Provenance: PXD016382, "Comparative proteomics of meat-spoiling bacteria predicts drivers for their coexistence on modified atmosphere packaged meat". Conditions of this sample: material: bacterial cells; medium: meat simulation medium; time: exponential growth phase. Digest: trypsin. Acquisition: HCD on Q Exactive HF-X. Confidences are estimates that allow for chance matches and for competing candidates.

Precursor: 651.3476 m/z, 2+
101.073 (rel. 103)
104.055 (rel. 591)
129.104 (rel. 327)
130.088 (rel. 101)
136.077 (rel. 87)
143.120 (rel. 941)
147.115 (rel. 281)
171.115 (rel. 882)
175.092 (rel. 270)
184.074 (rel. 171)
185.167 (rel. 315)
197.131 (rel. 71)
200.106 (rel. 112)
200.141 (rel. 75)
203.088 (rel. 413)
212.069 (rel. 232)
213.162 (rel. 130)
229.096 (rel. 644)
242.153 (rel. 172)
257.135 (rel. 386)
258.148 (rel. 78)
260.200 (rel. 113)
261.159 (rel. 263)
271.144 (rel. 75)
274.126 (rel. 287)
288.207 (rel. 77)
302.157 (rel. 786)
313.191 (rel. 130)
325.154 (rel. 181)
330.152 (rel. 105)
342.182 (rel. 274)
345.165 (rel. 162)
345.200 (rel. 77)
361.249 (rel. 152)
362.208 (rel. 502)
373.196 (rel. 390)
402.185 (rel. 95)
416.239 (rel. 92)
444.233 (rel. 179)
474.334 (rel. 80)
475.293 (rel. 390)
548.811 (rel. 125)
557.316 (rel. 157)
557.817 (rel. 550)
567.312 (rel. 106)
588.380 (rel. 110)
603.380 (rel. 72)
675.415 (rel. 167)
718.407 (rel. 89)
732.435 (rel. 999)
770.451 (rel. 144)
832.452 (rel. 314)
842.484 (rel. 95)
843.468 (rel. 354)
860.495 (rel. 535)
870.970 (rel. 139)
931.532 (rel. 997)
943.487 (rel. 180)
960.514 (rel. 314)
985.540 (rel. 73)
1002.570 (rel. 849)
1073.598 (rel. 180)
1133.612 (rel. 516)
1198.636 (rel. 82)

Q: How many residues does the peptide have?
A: Residue count: 11.

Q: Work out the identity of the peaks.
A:
y1 +K: 147.115
y2 +L: 260.200
y3 +T: 361.249
y4 +L: 474.334
y5 +E: 603.380
y6 +D: 718.407
y7 +N: 832.452
y8 +Q: 960.514
y9 +L: 1073.598
b2 +NN: 229.096
b3 +L: 342.182
y1-H2O: 129.104
y1-NH3: 130.088
y8-NH3: 943.487
b2-NH3: 212.069
b3-NH3: 325.154
imm Q: 101.073

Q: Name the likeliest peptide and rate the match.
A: NNLQNDELTLK, 0.99

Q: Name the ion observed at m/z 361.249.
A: The signal at m/z 361.249 is annotated y3: the last 3 residues (TLK), charge 1+.

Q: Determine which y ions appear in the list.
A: y1, y2, y3, y4, y5, y6, y7, y8 and y9.

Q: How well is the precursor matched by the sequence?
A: The calculated value is m/z 651.3384, and the resulting error is +14.1 ppm.